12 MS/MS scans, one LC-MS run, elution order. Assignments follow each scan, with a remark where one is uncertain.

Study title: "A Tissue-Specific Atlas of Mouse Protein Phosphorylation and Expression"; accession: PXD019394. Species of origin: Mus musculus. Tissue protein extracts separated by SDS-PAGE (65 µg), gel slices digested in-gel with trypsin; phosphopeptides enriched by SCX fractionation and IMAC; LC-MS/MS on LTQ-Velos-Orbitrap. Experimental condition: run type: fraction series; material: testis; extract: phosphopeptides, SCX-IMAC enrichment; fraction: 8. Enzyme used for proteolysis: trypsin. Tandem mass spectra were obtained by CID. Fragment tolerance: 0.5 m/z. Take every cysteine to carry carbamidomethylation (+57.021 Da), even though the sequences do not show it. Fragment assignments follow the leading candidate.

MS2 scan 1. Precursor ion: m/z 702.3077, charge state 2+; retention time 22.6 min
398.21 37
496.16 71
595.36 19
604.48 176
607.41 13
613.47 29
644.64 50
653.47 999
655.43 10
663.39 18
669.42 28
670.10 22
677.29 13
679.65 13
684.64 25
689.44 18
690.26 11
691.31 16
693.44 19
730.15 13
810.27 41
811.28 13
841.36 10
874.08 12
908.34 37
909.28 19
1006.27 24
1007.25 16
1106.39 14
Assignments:
prec-H3PO4^2 653.47
y4 496.16
b8-H3PO4 810.27
b6 613.47
y8 1006.27
y10-H3PO4 1106.39
b8-H3PO4 iso1 811.28
Likeliest peptide: AKVVSQS(+79.97)QPGS(+79.97)R
Est. probability: 50%
Other candidates: AKVVS(+79.97)QSQPGS(+79.97)R [40%]
Localization is not certain.
Protein's organism: Mus musculus
Measured neutral mass: 1402.601 Da

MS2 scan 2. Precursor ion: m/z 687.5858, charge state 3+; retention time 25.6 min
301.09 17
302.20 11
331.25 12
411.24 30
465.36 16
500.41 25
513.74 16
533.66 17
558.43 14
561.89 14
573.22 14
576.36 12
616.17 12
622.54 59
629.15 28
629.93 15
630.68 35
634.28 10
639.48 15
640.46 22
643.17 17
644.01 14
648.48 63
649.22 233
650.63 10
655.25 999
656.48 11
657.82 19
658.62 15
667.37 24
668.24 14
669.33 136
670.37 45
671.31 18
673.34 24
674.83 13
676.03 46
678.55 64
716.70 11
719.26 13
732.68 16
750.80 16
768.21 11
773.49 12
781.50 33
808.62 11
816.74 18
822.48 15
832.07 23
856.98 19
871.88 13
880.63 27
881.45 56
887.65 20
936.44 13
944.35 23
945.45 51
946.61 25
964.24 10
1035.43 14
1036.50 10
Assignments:
prec-H3PO4^3 655.25
y12-H2O^2 649.22
b6-H3PO4 648.48
b13^2 781.50
y4-H2O 411.24
y6 629.15
y5 500.41
b15-H3PO4^2 832.07
Likeliest peptide: HIVS(+79.97)NDSSDS(+79.97)DDEAQGPK
Est. probability: 25%
Other candidates: HIVSNDS(+79.97)SDS(+79.97)DDEAQGPK [25%]; HIVSNDSS(+79.97)DS(+79.97)DDEAQGPK [20%]; HIVSNDS(+79.97)S(+79.97)DSDDEAQGPK [10%]
Localization is not certain.
Measured neutral mass: 2059.736 Da

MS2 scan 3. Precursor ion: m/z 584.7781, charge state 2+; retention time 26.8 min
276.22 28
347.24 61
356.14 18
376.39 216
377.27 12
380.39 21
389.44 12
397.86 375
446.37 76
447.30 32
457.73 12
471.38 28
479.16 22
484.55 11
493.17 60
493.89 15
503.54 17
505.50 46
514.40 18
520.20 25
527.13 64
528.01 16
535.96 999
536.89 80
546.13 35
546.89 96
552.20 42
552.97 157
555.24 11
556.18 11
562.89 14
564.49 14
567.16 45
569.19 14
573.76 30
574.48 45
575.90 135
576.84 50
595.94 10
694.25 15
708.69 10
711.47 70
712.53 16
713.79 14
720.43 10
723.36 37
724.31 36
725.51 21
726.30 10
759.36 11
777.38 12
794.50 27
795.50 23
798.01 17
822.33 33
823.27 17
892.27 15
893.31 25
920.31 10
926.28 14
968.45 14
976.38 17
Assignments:
prec-H3PO4^2 535.96
y7-H3PO4^2 397.86
prec-H2O^2 575.90
y4 446.37
y6 711.47
y3 347.24
y5 574.48
b5 723.36
b6 822.33
y2 276.22
y7-H3PO4 794.50
b7 893.31
b7-H3PO4 795.50
b6 iso1 823.27
y6 iso1 712.53
Likeliest peptide: LYT(+79.97)HQVATR
Est. probability: 98%
Other candidates: -
Chemical formula: C48H78N15O17P
Calculated monoisotopic mass: 1167.5438 Da
Protein's organism: Mus musculus
Measured neutral mass: 1167.542 Da

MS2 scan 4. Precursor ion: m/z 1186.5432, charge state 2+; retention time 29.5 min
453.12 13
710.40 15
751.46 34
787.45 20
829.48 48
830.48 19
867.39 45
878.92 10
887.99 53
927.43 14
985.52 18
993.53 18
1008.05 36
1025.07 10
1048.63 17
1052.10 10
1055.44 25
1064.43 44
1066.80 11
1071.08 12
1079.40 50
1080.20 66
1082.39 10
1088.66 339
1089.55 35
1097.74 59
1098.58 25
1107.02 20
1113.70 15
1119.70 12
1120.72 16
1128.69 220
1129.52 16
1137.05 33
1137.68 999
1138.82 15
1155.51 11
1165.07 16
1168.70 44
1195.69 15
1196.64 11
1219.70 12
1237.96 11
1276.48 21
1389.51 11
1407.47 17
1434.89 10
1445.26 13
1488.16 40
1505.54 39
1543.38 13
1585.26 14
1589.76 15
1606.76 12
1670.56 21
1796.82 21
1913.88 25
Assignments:
prec-H3PO4^2 1137.68
b11 1079.40
y7 829.48
b9 867.39
b21-H3PO4^2 1064.43
y13 1505.54
b19-H3PO4 1913.88
y9 1055.44
b17-H3PO4 1670.56
y11-NH3 1276.48
y7 iso1 830.48
y11-H3PO4 1195.69
y11-H3PO4 iso1 1196.64
Likeliest peptide: TAS(+79.97)AVAGKTPDAS(+79.97)PEPKDQTLK
Est. probability: 45%
Other candidates: T(+79.97)ASAVAGKTPDAS(+79.97)PEPKDQTLK [40%]
Localization is not certain.
Protein's organism: Mus musculus
Measured neutral mass: 2371.072 Da

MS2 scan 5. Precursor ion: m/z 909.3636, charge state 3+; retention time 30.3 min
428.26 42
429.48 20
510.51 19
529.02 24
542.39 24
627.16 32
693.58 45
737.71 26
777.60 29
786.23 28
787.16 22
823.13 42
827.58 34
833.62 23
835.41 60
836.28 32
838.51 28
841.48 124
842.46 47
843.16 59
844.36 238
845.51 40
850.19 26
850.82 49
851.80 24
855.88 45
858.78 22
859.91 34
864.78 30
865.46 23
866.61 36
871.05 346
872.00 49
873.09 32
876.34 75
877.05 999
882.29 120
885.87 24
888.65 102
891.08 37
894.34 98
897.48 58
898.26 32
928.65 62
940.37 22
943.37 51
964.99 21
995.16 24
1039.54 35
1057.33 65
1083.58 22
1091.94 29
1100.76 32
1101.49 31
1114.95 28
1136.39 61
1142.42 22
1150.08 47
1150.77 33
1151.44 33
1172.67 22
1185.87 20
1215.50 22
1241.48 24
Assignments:
prec-H3PO4^3 877.05
y9 841.48
y17^2 882.29
b16-H3PO4^2 894.34
b22-H3PO4^2 1136.39
b15-H3PO4^2 850.82
y9 iso1 842.46
y4 428.26
y11-H2O 1039.54
b14-H3PO4^2 786.23
b24-H3PO4^2 1241.48
y12 1172.67
b10-H3PO4 1142.42
Likeliest peptide: LSKS(+79.97)GS(+79.97)EDEM(+15.99)KDADESPGSGDAPLK
Est. probability: 40%
Other candidates: LS(+79.97)KS(+79.97)GSEDEM(+15.99)KDADESPGSGDAPLK [30%]; LS(+79.97)KSGS(+79.97)EDEM(+15.99)KDADESPGSGDAPLK [25%]
Localization is not certain.
Protein's organism: Mus musculus
Measured neutral mass: 2725.069 Da

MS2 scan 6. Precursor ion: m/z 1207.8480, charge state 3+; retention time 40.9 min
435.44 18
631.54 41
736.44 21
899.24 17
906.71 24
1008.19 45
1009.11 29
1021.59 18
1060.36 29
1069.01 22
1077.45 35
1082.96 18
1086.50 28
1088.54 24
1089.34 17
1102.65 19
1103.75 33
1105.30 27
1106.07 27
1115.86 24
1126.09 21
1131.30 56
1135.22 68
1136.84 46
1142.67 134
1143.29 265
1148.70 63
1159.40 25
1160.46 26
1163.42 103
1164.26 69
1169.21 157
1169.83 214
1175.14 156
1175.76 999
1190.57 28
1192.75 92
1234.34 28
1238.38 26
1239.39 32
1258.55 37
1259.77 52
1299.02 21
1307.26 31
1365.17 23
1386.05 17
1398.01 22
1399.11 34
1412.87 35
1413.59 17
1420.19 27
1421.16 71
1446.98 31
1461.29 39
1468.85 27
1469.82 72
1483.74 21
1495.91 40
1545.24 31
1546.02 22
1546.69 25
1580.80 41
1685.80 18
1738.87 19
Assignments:
y20^2 1163.42
b20^2 1192.75
b19^2 1135.22
y6 631.54
b26-H3PO4^2 1495.91
b22-H3PO4^2 1258.55
b23-H3PO4^2 1307.26
y13 1468.85
y14-H3PO4 1483.74
y4 435.44
Likeliest peptide: MESLGS(+79.97)PRTEEDRENTQIDDTEPLS(+79.97)PVSNSK
Est. probability: 60%
Other candidates: MES(+79.97)LGSPRTEEDRENTQIDDTEPLS(+79.97)PVSNSK [15%]; MESLGSPRTEEDRENT(+79.97)QIDDTEPLS(+79.97)PVSNSK [5%]; MESLGSPRT(+79.97)EEDRENTQIDDTEPLS(+79.97)PVSNSK [5%]
Localization is not certain.
Measured neutral mass: 3620.522 Da

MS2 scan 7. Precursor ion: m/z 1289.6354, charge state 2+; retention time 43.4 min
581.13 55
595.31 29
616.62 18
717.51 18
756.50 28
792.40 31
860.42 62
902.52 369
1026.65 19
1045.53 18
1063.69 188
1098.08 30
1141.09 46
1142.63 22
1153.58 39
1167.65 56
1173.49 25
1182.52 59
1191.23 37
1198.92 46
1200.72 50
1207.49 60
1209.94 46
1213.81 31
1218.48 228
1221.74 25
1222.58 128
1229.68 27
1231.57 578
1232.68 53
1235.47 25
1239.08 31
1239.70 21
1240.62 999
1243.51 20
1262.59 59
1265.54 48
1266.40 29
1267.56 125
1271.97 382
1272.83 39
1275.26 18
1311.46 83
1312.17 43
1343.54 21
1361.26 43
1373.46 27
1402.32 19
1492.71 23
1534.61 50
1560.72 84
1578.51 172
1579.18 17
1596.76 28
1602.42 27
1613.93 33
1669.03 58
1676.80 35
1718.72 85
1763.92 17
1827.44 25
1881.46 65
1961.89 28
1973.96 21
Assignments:
prec-H3PO4^2 1240.62
y9 902.52
b17-H3PO4 1578.51
y12 1267.56
y17 1718.72
b14 1311.46
b9 860.42
b25-H3PO4^2 1167.65
y15 1534.61
b17 1676.80
y19 1961.89
b16-NH3 1492.71
Likeliest peptide: NTGVSSASRPSPGIPTS(+79.97)PSNLSSGLK
Est. probability: 80%
Other candidates: -
Measured neutral mass: 2577.256 Da

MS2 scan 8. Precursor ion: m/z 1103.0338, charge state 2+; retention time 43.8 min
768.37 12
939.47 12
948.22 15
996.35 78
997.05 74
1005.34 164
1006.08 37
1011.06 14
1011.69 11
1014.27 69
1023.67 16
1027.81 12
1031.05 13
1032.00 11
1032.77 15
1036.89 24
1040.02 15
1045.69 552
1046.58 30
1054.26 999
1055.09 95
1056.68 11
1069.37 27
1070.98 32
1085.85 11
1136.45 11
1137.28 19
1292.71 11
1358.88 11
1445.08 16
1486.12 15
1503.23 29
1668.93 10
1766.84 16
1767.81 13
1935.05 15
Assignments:
prec-H3PO4^2 1054.26
y18^2 1045.69
y18-H3PO4^2 996.35
b8 1069.37
y16-H3PO4 1668.93
Likeliest peptide: DRS(+79.97)PS(+79.97)PLRGNVVPSPLPTR
Est. probability: 85%
Other candidates: -
Chemical formula: C88H151N29O33P2
Calculated monoisotopic mass: 2204.0504 Da
Protein's organism: Mus musculus
Measured neutral mass: 2204.053 Da

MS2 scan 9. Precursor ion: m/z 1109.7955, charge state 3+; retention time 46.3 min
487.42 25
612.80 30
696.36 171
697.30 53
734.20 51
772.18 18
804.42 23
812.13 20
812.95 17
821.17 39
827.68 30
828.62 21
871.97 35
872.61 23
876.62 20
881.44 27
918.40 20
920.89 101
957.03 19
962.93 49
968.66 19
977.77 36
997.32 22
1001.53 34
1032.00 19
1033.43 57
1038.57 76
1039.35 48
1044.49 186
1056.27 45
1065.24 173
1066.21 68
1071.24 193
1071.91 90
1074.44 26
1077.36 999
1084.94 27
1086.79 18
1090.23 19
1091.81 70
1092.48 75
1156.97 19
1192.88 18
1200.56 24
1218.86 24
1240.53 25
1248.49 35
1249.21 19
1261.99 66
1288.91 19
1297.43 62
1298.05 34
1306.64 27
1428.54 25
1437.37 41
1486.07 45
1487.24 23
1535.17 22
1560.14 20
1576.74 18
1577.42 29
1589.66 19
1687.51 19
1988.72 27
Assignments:
prec-H3PO4^3 1077.36
y17^2 920.89
y28^3 1071.91
y10-H2O 1092.48
y23^2 1297.43
b6 734.20
y26^2 1486.07
y26-H3PO4^2 1437.37
y15^2 821.17
y18^2 977.77
y23-H3PO4^2 1248.49
y17-H3PO4^2 871.97
y11^2 612.80
b28^2 1577.42
b17 1988.72
y4 487.42
y9 997.32
b8-H3PO4 918.40
b14-H3PO4 1589.66
Likeliest peptide: DIKFDDS(+79.97)DTEQIAEEGDDNLANSAS(+79.97)PSKR
Est. probability: 50%
Other candidates: DIKFDDSDT(+79.97)EQIAEEGDDNLANSAS(+79.97)PSKR [20%]; DIKFDDS(+79.97)DTEQIAEEGDDNLANS(+79.97)ASPSKR [10%]
Localization is not certain.
Measured neutral mass: 3326.365 Da

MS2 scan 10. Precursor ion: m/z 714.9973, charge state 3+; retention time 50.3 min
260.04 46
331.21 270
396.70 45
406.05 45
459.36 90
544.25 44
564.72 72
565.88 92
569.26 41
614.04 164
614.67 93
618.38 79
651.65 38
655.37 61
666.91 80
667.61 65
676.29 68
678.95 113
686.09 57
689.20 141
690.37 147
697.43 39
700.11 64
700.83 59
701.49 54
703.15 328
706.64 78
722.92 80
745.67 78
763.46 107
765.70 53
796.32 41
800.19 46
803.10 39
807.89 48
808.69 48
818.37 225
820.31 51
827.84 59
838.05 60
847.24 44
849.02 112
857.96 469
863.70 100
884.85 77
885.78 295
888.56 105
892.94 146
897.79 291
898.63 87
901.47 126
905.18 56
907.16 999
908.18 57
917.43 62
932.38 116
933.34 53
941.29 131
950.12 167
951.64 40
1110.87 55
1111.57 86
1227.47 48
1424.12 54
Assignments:
b18^2 907.16
b18-H3PO4^2 857.96
b18-H2O^2 897.79
y3 331.21
y8 818.37
b20-H3PO4^2 950.12
b12^2 614.04
y7 689.20
b19-H3PO4^2 901.47
b14-H3PO4^2 678.95
b15^2 763.46
b17^2 863.70
b13-H3PO4^2 614.67
y9^2 459.36
y6 618.38
y15^2 745.67
b12-H3PO4^2 564.72
y9 917.43
b16^2 827.84
b13-H3PO4 1227.47
Likeliest peptide: S(+79.97)SKASLGSLEGEVEAEASSPK
Est. probability: 30%
Other candidates: SS(+79.97)KASLGSLEGEVEAEASSPK [30%]; SSKAS(+79.97)LGSLEGEVEAEASSPK [25%]; SSKASLGS(+79.97)LEGEVEAEASSPK [15%]
Localization is not certain.
Protein's organism: Mus musculus
Measured neutral mass: 2141.970 Da

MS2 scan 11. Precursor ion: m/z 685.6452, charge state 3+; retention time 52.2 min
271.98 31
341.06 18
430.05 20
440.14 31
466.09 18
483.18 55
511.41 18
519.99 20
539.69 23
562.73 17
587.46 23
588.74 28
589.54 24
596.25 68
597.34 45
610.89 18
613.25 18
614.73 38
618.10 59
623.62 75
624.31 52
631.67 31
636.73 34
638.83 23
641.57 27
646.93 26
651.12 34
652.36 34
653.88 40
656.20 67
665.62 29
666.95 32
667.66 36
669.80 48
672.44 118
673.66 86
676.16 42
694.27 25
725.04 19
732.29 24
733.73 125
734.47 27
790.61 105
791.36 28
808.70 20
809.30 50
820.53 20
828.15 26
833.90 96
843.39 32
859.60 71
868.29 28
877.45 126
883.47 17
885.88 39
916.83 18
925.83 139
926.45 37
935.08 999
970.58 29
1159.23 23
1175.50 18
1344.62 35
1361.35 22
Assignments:
y16^2 935.08
y16-H2O^2 925.83
y15^2 877.45
y12^2 733.73
b12-H2O^2 672.44
y13^2 790.61
y14^2 833.90
y7 809.30
y11^2 653.88
y16-H3PO4^2 885.88
b16-H3PO4^2 843.39
y7-H2O 791.36
y6 694.27
y9^2 539.69
Likeliest peptide: SVDSSLCDLLRDPSAS(+79.97)PR
Est. probability: 85%
Other candidates: SVDSSLCDLLRDPS(+79.97)ASPR [10%]
Localization is not certain.
Chemical formula: C80H136N25O34PS
Calculated monoisotopic mass: 2053.9140 Da
Protein's organism: Mus musculus
Measured neutral mass: 2053.914 Da

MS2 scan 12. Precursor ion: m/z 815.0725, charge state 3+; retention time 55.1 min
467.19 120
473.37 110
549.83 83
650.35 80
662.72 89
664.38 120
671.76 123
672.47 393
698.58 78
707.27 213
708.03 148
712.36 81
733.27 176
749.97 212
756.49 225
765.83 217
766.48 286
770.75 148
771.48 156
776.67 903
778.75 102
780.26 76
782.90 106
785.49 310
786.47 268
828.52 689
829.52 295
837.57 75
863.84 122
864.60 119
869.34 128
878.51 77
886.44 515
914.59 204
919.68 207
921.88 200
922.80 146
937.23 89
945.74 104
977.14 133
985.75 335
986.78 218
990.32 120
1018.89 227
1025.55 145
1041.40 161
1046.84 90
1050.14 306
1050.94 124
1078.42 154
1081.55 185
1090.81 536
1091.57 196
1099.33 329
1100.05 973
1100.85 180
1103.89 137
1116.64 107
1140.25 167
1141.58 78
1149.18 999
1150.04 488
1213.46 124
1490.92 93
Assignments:
b22^2 1149.18
b21-H2O^2 1090.81
b17^2 886.44
y6 672.47
y9 985.75
b21^2 1099.33
y7 785.49
b20^2 1050.14
y19^2 1018.89
b15-H2O^2 756.49
y9 iso1 986.78
b15^2 765.83
y8 914.59
b18^2 or y18-H3PO4^2 921.88
b22-H2O^2 1140.25
b19-H2O^2 977.14
y16^2 869.34
b12 1213.46
b13^2 664.38
y4 473.37
y10 1116.64
prec-H3PO4^3 782.90
b19-H3PO4^2 937.23
b17-H3PO4^2 837.57
Likeliest peptide: VHGLPTTS(+79.97)PSGVNMAELAQQVVK
Est. probability: 60%
Other candidates: VHGLPTTSPS(+79.97)GVNMAELAQQVVK [35%]
Localization is not certain.
Protein's organism: Mus musculus
Measured neutral mass: 2442.196 Da